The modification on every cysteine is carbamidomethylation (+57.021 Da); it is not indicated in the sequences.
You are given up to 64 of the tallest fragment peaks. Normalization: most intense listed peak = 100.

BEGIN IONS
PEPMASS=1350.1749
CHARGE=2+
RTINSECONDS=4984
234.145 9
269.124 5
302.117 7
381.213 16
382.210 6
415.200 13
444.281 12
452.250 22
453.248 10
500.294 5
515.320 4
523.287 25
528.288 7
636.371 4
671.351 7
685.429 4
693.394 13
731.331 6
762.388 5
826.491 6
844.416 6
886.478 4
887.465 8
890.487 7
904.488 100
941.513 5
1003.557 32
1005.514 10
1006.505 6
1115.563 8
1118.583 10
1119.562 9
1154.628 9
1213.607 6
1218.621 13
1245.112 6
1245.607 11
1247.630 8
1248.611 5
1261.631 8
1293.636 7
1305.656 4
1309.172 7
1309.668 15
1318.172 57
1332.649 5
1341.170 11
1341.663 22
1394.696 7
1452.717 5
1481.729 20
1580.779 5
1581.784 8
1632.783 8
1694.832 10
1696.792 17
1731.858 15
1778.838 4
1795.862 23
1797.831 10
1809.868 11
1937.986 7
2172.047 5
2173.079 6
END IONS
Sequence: LPGM[Oxidation]LSFKDNVSFEDVPNGLAAFSK (confidence 99%)
PTMs: oxidation on M4
Elemental formula: C122H187N29O38S
Monoisotopic mass: 2698.3313 Da
Error: +1.5 ppm
Backbone bonds with an ion: 20 of 24
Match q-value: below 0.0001
Source protein: Light harvesting complex protein (LHCP6, D7FNP8)
Position in protein: 59-83
Protein's organism: Ectocarpus siliculosus
Assigned peaks: y9 = 904.488, prec-CH4SO^2 = 1318.172, y10 = 1003.557, y5 = 523.287, b16 = 1795.862, prec-NH3^2 = 1341.663, y4 = 452.250, y14 = 1481.729, b15 = 1696.792, y3 = 381.213, b16-CH4SO = 1731.858, b11 = 1218.621, b4 = 415.200, y7 = 693.394, prec-H2O^2 = 1341.170, y17 = 1809.868, y23^2 M+1 = 1245.607, y11 = 1118.583, PNGLA internal = 453.248, y16 = 1694.832, b9 = 1005.514, b10 = 1119.562, b11-CH4SO = 1154.628, y2 = 234.145, y12 = 1247.630, y9-NH3 = 887.465, b14 = 1581.784, b15-CH4SO = 1632.783, y24-CH4SO^2 = 1261.631, b21-H2O^2 = 1115.563, y13 = 1394.696, y18 = 1937.986, b8 = 890.487, y24^2 = 1293.636, PGM[Oxidation] internal = 302.117, b5 = 528.288, PNGL internal = 382.210, y23^2 = 1245.112, a5 = 500.294, b7 = 762.388, y15 = 1580.779, b9-CH4SO = 941.513, y20 = 2172.047, PNG internal = 269.124, b13 = 1452.717, y6 = 636.371, b16-NH3 = 1778.838, y9-H2O = 886.478, b12 = 1305.656

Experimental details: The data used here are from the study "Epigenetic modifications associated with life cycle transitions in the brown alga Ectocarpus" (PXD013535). The biological source of the sample is Ectocarpus siliculosus. Recorded for this sample: strain: Ec32; material: histones from isolated nuclei; extract: acid-extracted histones, SDS-PAGE gel band, protease digest. Proteins were proteolysed with trypsin. The mass spectrometer used was Q Exactive HF-X, with HCD as the fragmentation method.